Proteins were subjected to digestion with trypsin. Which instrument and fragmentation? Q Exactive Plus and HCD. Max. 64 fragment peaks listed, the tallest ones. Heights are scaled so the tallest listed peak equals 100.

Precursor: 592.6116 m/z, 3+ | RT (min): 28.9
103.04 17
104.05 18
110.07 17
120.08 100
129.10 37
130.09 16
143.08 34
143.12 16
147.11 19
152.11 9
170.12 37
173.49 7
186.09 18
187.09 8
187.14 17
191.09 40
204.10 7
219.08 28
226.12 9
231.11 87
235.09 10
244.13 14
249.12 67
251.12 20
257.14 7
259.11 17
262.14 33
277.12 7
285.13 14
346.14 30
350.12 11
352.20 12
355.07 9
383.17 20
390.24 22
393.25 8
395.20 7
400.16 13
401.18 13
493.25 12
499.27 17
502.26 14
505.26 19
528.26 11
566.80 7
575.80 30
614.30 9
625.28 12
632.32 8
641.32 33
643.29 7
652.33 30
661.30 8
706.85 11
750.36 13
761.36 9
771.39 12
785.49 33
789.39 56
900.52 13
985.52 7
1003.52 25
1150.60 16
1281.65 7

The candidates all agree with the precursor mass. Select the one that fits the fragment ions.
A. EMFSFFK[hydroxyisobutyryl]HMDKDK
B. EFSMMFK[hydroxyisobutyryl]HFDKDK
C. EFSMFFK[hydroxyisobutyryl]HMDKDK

Best fit: B
Matched b and y ions stand at 6 for A, 15 for B and 9 for C.

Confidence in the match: probable, 90%
Fragment ions: 104.05 imm. M | 110.07 imm. H | 120.08 imm. F | 129.10 y1-18 | 130.09 y1-17 | 147.11 y1 | 191.09 int SM-28 | 219.08 int SM | 244.13 y2-18 | 249.12 a2 | 257.14 int HF-28 | 259.11 b2-18 | 262.14 y2 | 277.12 b2 | 285.13 int HF | 346.14 b3-18 | 350.12 int SMM | 352.20 int K[hydroxyisobutyryl]H | 390.24 y3 | 395.20 y6^2 | 400.16 int HFD | 493.25 y7-18^2 | 499.27 int FK[hydroxyisobutyryl]H | 502.26 y7^2 | 505.26 y4 | 566.80 y8-18^2 | 575.80 y8^2 | 614.30 int K[hydroxyisobutyryl]HFD | 632.32 y9-18^2 | 641.32 y9^2 | 652.33 y5 | 706.85 y10^2 | 750.36 y11^2 | 771.39 y6-18 | 789.39 y6 | 985.52 y7-18 | 1003.52 y7 | 1150.60 y8